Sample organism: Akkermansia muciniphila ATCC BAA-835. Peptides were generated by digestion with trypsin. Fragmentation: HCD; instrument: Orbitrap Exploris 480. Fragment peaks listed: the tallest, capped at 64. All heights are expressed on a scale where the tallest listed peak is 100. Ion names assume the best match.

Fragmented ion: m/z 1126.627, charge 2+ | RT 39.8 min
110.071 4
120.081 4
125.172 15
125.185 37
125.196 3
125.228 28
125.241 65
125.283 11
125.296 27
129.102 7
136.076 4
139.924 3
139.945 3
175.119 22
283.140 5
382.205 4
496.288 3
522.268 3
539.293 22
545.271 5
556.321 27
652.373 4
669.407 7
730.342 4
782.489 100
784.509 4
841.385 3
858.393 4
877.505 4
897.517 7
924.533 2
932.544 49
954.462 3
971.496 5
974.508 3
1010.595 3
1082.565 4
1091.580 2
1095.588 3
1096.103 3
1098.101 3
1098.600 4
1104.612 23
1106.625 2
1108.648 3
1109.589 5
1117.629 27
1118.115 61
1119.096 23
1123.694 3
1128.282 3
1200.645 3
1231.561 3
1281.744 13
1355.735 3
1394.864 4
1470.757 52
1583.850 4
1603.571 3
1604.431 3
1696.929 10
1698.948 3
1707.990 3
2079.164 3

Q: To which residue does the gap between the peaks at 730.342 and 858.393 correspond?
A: The two peaks differ by 128.051; this matches glutamine (Q), residue mass 128.059.

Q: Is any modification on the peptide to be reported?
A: The answer is no.

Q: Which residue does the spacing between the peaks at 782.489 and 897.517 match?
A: gap=115.028; residue=aspartate (D); residue mass=115.027

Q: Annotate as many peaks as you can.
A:
175.119: y(1)
556.321: y(5)
669.407: y(6)
782.489: y(7)
897.517: y(8)
1010.595: y(9)
1123.694: y(10)
1281.744: y(12)
1394.864: y(13)
1707.990: y(16)
932.544: y(17) 2+
545.271: b(5)
730.342: b(7)
858.393: b(8)
971.496: b(9)
1355.735: b(13)
1470.757: b(14)
1583.850: b(15)
1696.929: b(16)
539.293: y(5)-NH3
652.373: y(6)-NH3
841.385: b(8)-NH3
954.462: b(9)-NH3
1117.629: parent-H2O 2+
1118.115: parent-NH3 2+
283.140: internal PGQ

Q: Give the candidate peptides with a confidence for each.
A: ATTDRANQIGTLLDILPGQVR (0.99)

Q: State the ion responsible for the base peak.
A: Ion: y(7). m/z: 782.489. Corresponds to the last 7 residues (ILPGQVR), charge 1+.

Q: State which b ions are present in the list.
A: b5, b7, b8, b9, b13, b14, b15 and b16.